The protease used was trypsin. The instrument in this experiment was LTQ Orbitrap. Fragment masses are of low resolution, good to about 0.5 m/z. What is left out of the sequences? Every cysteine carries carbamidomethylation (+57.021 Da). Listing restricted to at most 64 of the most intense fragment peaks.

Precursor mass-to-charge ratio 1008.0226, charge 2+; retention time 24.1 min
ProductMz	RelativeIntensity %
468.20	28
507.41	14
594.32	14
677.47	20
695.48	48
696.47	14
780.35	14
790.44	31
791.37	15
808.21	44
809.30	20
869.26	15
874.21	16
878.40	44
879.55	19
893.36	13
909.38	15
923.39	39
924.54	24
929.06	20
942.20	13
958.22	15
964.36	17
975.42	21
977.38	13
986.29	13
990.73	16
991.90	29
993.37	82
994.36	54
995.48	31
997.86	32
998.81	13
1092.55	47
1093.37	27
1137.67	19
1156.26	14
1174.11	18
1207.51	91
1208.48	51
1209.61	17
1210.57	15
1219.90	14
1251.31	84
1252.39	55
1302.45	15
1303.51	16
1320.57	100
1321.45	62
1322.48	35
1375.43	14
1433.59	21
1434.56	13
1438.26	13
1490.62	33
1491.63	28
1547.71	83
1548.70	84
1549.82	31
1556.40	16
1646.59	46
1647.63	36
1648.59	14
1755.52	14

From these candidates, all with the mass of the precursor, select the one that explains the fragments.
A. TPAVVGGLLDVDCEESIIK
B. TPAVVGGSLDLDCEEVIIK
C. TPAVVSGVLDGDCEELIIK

Option: A; peptide: TPAVVGGLLDVDCEESIIK. How many b and y ions does each candidate match? 16 for A, 7 for B and 5 for C.

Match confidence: firm
Ions assigned:
468.20,b5
677.47,b8-H2O
695.48,b8
696.47,b8 isotope
790.44,b9-H2O
791.37,b9-H2O isotope
878.40,y7
879.55,y7 isotope
909.38,y17^2+
923.39,b10
924.54,b10 isotope
975.42,y8-H2O
993.37,y8
994.36,y8 isotope
1092.55,y9
1093.37,y9 isotope
1137.67,b12
1207.51,y10
1208.48,y10 isotope
1303.51,y11-NH3
1320.57,y11
1321.45,y11 isotope
1433.59,y12
1434.56,y12 isotope
1490.62,y13
1491.63,y13 isotope
1547.71,y14
1548.70,y14 isotope
1646.59,y15
1647.63,y15 isotope